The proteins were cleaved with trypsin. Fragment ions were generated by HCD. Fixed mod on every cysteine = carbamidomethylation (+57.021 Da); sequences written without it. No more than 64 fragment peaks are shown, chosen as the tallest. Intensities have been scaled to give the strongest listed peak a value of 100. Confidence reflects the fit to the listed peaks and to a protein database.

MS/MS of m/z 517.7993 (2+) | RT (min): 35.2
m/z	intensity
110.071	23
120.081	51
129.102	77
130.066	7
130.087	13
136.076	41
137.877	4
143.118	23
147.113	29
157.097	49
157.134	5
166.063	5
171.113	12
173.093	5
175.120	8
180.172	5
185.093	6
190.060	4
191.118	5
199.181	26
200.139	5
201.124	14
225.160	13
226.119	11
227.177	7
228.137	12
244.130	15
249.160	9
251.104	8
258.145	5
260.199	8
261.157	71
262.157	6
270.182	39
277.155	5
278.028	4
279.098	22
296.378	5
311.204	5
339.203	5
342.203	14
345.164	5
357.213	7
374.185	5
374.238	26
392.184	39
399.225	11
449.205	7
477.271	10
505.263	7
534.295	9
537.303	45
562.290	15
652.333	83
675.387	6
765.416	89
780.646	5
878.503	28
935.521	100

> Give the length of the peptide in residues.
It has 9 residues.

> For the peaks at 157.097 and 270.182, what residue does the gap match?
The step is 113.085; leucine or isoleucine (L/I) has residue mass 113.084 and matches it.

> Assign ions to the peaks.
y1 +K 147.113 | y2 +N 261.157 | y3 +L 374.238 | y4 +Y 537.303 | y5 +D 652.333 | y6 +L 765.416 | y7 +L 878.503 | y8 +G 935.521 | b2 +VG 157.097 | b3 +L 270.182 | y1-17 130.087 | y2-17 244.130 | y3-17 357.213 | a2 129.102 | int(GL-28) 143.118 | int(GL) 171.113 | int(LL-28) 199.181 | int(LN-28) 200.139 | int(LL) 227.177 | int(LN) 228.137 | int(YL-28) 249.160 | int(DY-28) 251.104 | int(YL) 277.155 | int(DY) 279.098 | int(LLD) 342.203 | int(LDY) 392.184 | int(GLLD) 399.225 | int(LLDY) 505.263 | Y immonium 136.076

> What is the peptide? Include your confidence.
VGLLDYLNK (0.99)

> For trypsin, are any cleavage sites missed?
No.

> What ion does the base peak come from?
What appears at m/z 935.521 is y8, namely the last 8 residues (GLLDYLNK), charge 1+.

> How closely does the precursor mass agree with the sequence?
The error is +3.1 ppm relative to the theoretical m/z of 517.7977.

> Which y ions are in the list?
y1, y2, y3, y4, y5, y6, y7 and y8.